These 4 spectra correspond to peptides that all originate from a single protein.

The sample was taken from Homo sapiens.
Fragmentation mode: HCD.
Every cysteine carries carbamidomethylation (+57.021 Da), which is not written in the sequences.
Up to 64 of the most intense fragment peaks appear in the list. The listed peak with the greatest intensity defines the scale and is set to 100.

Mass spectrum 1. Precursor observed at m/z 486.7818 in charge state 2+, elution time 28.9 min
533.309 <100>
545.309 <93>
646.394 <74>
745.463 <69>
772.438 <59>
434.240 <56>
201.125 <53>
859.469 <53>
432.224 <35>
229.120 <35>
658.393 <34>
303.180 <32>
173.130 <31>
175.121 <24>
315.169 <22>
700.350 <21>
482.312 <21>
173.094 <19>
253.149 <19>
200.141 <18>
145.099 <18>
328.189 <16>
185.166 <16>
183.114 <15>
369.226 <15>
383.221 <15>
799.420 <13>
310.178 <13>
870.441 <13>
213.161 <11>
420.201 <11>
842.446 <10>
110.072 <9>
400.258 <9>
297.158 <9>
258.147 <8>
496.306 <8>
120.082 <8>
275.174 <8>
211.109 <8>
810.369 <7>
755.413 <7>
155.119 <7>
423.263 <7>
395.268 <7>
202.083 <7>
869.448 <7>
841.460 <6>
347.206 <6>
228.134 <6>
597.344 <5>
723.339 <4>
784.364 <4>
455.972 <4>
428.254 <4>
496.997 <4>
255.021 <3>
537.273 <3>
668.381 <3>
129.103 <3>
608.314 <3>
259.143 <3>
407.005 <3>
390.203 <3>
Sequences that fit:
1. LSNIIEQR: 99%
Interpreted peaks: 173.13 [a2]; 175.12 [y1]; 183.11 [b2-H2O]; 200.14 [NI-CO internal]; 201.13 [b2]; 202.08 [SN internal]; 228.13 [NI internal]; 297.16 [b3-H2O]; 303.18 [y2]; 315.17 [b3]; 400.26 [a4]; 428.25 [b4]; 432.22 [y3]; 545.31 [y4]; 658.39 [y5]; 755.41 [y6-NH3]; 772.44 [y6]; 841.46 [y7-H2O]; 842.45 [y7-NH3]; 859.47 [y7]

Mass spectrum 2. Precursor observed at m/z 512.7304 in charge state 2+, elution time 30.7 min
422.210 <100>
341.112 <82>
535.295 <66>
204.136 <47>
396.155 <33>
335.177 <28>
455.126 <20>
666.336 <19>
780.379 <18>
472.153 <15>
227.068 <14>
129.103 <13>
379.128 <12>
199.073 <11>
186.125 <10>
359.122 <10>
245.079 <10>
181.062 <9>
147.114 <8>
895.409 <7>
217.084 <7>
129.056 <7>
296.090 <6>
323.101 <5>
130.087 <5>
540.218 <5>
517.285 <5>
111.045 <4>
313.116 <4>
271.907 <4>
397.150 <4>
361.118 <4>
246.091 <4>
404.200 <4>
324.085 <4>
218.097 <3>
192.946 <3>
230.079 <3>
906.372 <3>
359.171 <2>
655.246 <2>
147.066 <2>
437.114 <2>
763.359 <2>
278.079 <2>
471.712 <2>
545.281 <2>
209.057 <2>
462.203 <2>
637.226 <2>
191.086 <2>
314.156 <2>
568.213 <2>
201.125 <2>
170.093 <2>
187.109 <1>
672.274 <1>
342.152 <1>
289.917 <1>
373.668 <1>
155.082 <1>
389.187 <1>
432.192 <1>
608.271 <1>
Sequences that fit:
1. EDNMLSMGK: 99%
Interpreted peaks: 129.10 [y1-H2O]; 130.09 [y1-NH3]; 147.11 [y1]; 186.13 [y2-H2O]; 187.11 [y2-NH3]; 201.13 [LS internal]; 204.14 [y2]; 217.08 [a2]; 218.10 [NM-CO internal]; 227.07 [b2-H2O]; 230.08 [DN internal]; 245.08 [b2]; 246.09 [NM internal]; 335.18 [y3]; 341.11 [b3-H2O]; 359.12 [b3]; 361.12 [DNM internal]; 389.19 [LSMG internal]; 404.20 [y4-H2O]; 422.21 [y4]; 472.15 [b4-H2O]; 517.29 [y5-H2O]; 535.30 [y5]; 666.34 [y6]; 672.27 [b6-H2O]; 763.36 [y7-NH3]; 780.38 [y7]; 895.41 [y8]

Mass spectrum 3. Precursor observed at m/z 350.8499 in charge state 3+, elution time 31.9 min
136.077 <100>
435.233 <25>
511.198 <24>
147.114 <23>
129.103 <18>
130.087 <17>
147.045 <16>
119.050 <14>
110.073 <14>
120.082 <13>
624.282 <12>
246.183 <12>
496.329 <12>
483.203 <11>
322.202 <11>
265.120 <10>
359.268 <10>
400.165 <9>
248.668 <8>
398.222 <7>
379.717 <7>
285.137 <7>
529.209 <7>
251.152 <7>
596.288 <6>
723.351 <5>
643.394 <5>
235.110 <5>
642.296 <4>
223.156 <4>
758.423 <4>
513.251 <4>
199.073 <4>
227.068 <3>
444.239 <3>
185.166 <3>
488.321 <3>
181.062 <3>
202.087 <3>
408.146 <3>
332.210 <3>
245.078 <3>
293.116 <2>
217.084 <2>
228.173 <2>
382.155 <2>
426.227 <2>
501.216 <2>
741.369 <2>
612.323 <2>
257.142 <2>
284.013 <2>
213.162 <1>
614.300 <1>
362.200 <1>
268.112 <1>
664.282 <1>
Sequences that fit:
1. YEDFHIVK: 99%
Interpreted peaks: 110.07 [imm H]; 120.08 [imm F]; 129.10 [y1-H2O]; 130.09 [y1-NH3]; 136.08 [imm Y]; 147.11 [y1]; 185.17 [IV-CO internal]; 213.16 [IV internal]; 217.08 [ED-CO internal]; 223.16 [HI-CO internal]; 227.07 [ED-H2O internal]; 228.17 [y2-H2O]; 245.08 [ED internal]; 246.18 [y2]; 248.67 [y4(2+)]; 251.15 [HI internal]; 257.14 [FH-CO internal]; 265.12 [a2]; 285.14 [FH internal]; 293.12 [b2]; 322.20 [y5(2+)]; 359.27 [y3]; 379.72 [y6(2+)]; 398.22 [FHI internal]; 400.17 [DFH internal]; 408.15 [b3]; 435.23 [y7-H2O(2+)]; 444.24 [y7(2+)]; 496.33 [y4]; 513.25 [DFHI internal]; 529.21 [EDFH internal]; 643.39 [y5]; 758.42 [y6]

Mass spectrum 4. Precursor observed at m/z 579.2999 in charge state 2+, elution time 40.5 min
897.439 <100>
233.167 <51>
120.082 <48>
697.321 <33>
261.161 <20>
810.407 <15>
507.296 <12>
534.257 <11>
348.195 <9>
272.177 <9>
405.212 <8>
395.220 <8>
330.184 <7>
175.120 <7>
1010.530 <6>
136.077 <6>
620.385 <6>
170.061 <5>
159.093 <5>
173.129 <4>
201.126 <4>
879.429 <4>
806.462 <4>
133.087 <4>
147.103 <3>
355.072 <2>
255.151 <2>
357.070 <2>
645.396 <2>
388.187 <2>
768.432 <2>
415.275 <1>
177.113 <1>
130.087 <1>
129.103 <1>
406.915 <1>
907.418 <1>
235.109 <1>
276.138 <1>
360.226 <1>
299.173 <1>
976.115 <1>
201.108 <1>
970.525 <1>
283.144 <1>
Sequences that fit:
1. FLSLYETER: 99%
Interpreted peaks: 120.08 [imm F]; 136.08 [imm Y]; 173.13 [LS-CO internal]; 175.12 [y1]; 201.13 [LS internal]; 233.17 [a2]; 261.16 [b2]; 330.18 [b3-H2O]; 348.20 [b3]; 388.19 [y3-NH3]; 405.21 [y3]; 534.26 [y4]; 697.32 [y5]; 810.41 [y6]; 879.43 [y7-H2O]; 897.44 [y7]; 1010.53 [y8]

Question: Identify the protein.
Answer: ATPase GET3 (GET3, O43681).

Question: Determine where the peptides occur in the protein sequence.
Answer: LSNIIEQR (28-35), EDNMLSMGK (121-129), FLSLYETER (252-260), YEDFHIVK (310-317).

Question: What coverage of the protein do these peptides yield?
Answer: 10% coverage, from 34 of 348 residues.